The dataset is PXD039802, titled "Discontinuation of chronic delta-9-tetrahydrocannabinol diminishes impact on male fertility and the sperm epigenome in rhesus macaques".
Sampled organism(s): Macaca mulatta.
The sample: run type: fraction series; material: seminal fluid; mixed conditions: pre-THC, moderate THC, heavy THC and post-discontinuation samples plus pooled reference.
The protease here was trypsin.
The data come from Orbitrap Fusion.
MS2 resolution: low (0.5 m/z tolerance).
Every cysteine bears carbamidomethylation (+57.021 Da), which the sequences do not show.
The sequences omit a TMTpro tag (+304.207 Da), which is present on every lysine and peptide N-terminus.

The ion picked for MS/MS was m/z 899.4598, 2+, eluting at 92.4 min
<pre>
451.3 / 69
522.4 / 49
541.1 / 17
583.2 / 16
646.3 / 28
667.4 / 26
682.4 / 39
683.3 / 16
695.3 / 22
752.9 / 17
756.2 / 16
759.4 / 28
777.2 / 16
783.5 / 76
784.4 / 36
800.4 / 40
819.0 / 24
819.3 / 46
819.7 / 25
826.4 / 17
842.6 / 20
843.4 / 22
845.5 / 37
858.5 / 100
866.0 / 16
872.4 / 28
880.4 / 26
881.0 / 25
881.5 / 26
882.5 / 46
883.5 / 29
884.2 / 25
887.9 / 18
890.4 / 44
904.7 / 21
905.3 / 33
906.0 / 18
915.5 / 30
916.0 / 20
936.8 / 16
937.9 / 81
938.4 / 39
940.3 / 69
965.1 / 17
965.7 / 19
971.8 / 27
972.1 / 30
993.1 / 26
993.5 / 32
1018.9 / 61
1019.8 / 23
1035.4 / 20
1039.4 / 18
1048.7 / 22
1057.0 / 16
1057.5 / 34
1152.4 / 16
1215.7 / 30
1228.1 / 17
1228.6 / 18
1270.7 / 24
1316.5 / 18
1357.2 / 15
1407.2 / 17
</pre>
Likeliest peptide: GQGVLVGNWTGDYQ, 0.65
Precursor neutral mass: 1796.905 Da
Fragment ions: 583.2 -> y5 | 940.3 -> y8 | 1039.4 -> y9 | 1152.4 -> y10 | 646.3 -> b4 | 759.4 -> b5 | 858.5 -> b6 | 915.5 -> b7 | 1215.7 -> b9 | 890.4 -> precursor-18^2